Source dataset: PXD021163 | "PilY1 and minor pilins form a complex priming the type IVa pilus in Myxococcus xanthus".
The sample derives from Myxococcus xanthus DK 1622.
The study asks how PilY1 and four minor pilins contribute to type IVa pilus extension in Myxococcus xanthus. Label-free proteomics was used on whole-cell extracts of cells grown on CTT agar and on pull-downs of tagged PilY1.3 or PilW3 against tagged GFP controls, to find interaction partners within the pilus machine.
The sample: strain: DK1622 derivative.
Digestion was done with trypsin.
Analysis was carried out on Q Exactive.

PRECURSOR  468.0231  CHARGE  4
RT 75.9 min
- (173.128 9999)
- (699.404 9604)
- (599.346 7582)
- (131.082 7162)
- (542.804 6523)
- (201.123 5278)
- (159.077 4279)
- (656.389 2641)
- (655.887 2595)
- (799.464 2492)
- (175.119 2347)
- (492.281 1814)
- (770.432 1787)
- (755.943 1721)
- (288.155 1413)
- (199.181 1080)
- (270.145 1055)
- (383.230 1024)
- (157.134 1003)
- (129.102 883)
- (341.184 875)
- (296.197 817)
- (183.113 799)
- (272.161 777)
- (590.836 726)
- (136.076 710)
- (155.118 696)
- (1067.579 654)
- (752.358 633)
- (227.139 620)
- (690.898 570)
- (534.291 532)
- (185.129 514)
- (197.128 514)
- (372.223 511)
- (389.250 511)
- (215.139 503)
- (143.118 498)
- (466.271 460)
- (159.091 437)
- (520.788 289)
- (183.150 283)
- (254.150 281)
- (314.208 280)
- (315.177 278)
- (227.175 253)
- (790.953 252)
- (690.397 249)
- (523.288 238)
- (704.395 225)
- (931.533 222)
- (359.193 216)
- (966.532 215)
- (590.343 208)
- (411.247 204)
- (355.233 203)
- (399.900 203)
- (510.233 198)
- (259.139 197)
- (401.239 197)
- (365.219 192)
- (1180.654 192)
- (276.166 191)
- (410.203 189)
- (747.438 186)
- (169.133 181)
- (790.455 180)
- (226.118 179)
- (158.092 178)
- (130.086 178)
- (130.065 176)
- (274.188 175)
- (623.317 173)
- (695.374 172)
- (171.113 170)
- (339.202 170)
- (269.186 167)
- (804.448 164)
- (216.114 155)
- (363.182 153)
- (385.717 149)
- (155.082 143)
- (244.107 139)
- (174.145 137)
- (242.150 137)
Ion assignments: int(LS-CO) (173.128), y12++ (699.404), y10++ (599.346), a2 (131.082), y9++ (542.804), int(LS) (201.123), b2 (159.077), y11++ 13C (656.389), y11++ (655.887), y14++ (799.464), y1 (175.119), y8++ (492.281), y6 (770.432), y13++ (755.943), int(SLS) (288.155), int(LI-CO) (199.181), int(SLS-H2O) (270.145), int(AL-CO) (157.134), b4-H2O (341.184), int(LSL-H2O) (296.197), int(LS-H2O) (183.113), b3 (272.161), y10-NH3++ (590.836), y9-NH3 (1067.579), y12-NH3++ (690.898), y9-NH3++ (534.291), int(AL) (185.129), int(IT-H2O) (197.128), y3-NH3 (372.223), y3 (389.250), int(IT) (215.139), b3-H2O (254.150), int(LSL) (314.208), int(TGR) (315.177), int(LI) (227.175), y14-NH3++ (790.953), y12-H2O++ (690.397), b4 (359.193), y8-NH3 (966.532), b12-NH3++ (590.343), y10+++ (399.900), y2-NH3 (259.139), int(LSLS) (401.239), y10-NH3 (1180.654), y2 (276.166), y13-NH3++ (747.438), y14-H2O++ (790.455), y1-NH3 (158.092), y6++ (385.717)
Best hit: SALSLSLITGRPFHITR 99%
Modifications: none
Molecular formula: C84H141N25O23
Calculated mass: 1868.0632 Da
Mass error: +0.0 ppm
Matched intensity: 88%
Organism: Myxococcus xanthus